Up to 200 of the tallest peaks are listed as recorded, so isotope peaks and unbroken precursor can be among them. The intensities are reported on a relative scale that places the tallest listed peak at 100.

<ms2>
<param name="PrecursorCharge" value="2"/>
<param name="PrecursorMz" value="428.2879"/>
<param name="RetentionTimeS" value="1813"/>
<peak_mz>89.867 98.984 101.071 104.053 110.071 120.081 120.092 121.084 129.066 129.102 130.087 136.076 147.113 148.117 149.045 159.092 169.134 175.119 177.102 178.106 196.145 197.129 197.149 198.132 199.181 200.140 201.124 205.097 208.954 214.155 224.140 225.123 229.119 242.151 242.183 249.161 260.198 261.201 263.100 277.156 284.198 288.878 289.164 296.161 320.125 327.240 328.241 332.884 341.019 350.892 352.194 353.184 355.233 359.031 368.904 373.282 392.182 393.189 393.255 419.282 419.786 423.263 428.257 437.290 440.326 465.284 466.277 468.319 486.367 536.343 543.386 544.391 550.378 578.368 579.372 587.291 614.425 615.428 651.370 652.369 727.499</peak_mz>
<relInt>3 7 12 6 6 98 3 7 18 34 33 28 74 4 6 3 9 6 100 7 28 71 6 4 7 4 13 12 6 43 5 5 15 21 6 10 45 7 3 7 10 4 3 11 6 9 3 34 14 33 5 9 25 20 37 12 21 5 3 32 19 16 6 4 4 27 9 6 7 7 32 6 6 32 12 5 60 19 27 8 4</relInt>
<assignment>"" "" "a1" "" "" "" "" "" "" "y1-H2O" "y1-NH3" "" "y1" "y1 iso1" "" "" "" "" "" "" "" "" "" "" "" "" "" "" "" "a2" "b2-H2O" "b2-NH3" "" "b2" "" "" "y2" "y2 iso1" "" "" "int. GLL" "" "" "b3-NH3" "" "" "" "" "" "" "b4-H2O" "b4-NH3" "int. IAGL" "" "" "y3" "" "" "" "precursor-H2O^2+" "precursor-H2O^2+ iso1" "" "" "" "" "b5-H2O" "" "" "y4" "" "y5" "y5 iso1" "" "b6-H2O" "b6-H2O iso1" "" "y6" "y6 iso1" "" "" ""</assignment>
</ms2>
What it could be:
* QIAGLLIK (confidence 99%)
Modifications: none; Chemical formula: C40H74N10O10; Precursor error: +2.7 ppm; Bonds covered: 6 of 7; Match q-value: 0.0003

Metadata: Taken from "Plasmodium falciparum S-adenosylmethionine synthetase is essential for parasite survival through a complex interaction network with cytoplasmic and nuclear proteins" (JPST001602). Sample details: organism: Plasmodium falciparum; strain: NF54; extract: streptavidin pull-down of biotinylated proteins; method: nanoLC-MS/MS Orbitrap Exploris 480 DDA positive mode. Protease used: trypsin. The data were collected using HCD fragmentation.